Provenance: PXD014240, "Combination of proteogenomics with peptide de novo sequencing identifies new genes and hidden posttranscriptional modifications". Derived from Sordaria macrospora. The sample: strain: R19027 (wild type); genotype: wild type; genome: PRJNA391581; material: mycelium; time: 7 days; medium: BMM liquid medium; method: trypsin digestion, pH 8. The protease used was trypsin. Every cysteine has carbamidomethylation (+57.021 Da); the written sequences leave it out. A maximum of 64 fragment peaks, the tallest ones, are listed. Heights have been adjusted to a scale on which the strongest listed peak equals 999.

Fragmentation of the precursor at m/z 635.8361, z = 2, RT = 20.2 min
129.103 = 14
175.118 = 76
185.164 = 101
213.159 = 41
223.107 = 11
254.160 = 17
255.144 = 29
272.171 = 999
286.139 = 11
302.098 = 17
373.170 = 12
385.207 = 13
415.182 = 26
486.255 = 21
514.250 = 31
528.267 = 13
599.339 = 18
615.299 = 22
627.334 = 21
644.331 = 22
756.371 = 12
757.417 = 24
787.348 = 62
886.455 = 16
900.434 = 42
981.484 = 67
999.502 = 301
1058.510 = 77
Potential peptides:
1) VLGDEIEKDPR (confidence 0.99)
Modifications: none; Formula: C54H91N15O20; Explained intensity: 92%; From protein: Glutamate synthase [NADH] (SMACR_02431, A0A8S8ZNE8); Residues: 2031-2041; Protein's organism: Sordaria macrospora; Observed mass: 1269.658 Da
Ion assignments: y1 175.118, a2 185.164, b2 213.159, y2-H2O 254.160, y2-NH3 255.144, y2 272.171, internal LGD 286.139, internal GDE 302.098, internal EKD 373.170, b4 385.207, internal LGDE 415.182, a5 486.255, b5 514.250, a6 599.339, b6 627.334, y5 644.331, b7 756.371, y6 757.417, y7 886.455, b9-H2O 981.484, b9 999.502, y9 1058.510